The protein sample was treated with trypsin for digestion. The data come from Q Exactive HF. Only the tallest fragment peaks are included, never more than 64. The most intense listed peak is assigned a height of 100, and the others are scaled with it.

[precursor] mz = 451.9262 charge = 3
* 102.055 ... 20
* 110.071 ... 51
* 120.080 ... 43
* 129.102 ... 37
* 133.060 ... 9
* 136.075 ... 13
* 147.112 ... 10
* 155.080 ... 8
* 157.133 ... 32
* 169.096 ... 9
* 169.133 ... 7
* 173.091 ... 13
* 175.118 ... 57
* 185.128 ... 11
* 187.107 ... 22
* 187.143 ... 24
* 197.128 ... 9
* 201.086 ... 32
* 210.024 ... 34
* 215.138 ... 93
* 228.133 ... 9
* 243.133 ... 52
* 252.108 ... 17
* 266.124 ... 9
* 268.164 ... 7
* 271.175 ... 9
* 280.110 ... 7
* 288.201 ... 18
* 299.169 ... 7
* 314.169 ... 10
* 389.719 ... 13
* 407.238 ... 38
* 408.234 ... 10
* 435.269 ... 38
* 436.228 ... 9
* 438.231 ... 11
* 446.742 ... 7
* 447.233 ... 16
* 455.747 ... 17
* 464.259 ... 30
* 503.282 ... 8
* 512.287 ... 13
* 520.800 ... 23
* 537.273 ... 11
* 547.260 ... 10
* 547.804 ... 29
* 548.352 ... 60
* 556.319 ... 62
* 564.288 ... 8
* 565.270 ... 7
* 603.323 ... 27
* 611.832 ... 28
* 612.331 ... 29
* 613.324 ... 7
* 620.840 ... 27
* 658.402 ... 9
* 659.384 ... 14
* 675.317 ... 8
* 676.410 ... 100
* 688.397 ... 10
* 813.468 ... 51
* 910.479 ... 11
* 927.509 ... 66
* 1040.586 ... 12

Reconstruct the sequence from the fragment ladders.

Precursor m/z 451.9262 at 3+ works out to 1352.757 Da neutral mass.

y series, C-terminal end first, starting from the mass of water plus a proton (19.018):
y1 175.118: +156.100 = R
y2 288.201: +113.083 = L/I
y3 435.269: +147.068 = F
y4 548.352: +113.083 = L/I
y5 676.410: +128.058 = Q
y6 813.468: +137.058 = H
y7 927.509: +114.041 = N
y8 1040.586: +113.077 = L/I
How far from the last y ion to MH+? 313.18 = a gap of unknown composition

The b series is read from the N-terminus and starts from a proton (1.007):
b2 243.133: +242.126 = a mass that would fit E + L/I, or K + N
b3 314.169: +71.036 = A

Sequence with mass gaps: [gap 242.126]ALNHQLFLR. Mass does not tell L from I, so L stands for either.

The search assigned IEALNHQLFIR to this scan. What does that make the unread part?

242.126 Da is IE, whose residues add up to 242.127.
The peptide's calculated mass is 1352.756 Da.

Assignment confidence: very strong
Interpreted peaks: 175.118 (y1), 288.201 (y2), 435.269 (y3), 548.352 (y4), 676.410 (y5), 813.468 (y6), 407.238 (y6^2+), 927.509 (y7), 464.259 (y7^2+), 1040.586 (y8), 520.800 (y8^2+), 556.319 (y9^2+), 620.840 (y10^2+), 243.133 (b2), 314.169 (b3), 271.175 (y2-17), 659.384 (y5-17), 910.479 (y7-17), 455.747 (y7-17^2+), 512.287 (y8-17^2+), 547.804 (y9-17^2+), 611.832 (y10-18^2+), 612.331 (y10-17^2+), 215.138 (a2), 157.133 (int AL-28), 173.091 (int EA-28), 185.128 (int AL), 201.086 (int EA), 228.133 (int LN), 252.108 (int NH), 266.124 (int HQ), 299.169 (int ALN), 436.228 (int ALNH), 102.055 (Imm-E), 110.071 (Imm-H), 120.080 (Imm-F)